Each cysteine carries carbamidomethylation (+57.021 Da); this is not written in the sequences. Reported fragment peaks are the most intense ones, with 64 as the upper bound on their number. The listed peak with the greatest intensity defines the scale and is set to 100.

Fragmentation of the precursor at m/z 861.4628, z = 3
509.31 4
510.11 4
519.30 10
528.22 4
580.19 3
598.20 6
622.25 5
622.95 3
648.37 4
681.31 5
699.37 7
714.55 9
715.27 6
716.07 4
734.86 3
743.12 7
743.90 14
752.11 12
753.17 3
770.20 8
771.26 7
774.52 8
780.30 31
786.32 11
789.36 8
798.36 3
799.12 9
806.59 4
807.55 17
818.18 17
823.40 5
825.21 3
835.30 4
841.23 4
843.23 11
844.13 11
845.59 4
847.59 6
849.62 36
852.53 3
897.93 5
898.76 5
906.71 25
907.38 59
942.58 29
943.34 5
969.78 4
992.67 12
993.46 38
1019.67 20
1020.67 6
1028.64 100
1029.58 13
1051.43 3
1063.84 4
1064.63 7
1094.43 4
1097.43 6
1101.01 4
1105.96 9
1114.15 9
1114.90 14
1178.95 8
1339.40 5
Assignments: b5-H2O at 509.31; b7 at 699.37; y24-H2O+++ at 780.30; y24+++ at 786.32; y16++ or y8-NH3 at 807.55; y18++ at 907.38; y19++ at 942.58; y20++ at 993.46; y21-H2O++ at 1019.67; y21++ at 1028.64; y23++ at 1114.90
Potential peptides: {"LLQTAATAAQQGGQANHPTAAVVTEK[Label:13C(6)]": "99%"}
Modifications: a heavy SILAC label on K26 | Formula: C103[13C]6H182N34O38 | Calculated mass: 2581.3556 Da | Error: +4.3 ppm | Matched intensity: 46% | Cleavages seen: 6 of 25 | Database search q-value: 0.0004 | Species: Mus musculus | Neutral mass: 2581.367 Da

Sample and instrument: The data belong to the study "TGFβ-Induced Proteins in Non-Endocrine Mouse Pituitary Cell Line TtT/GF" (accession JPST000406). The sample comes from Mus musculus. The sample: strain: TtT/GF; material: cultured cells; silac mix: vehicle (light) and SB431542 TGFβ receptor I inhibitor (heavy); fraction: fraction 15. The digest was prepared with trypsin. Instrument used: LTQ Orbitrap. Fragment tolerance: 0.5 m/z.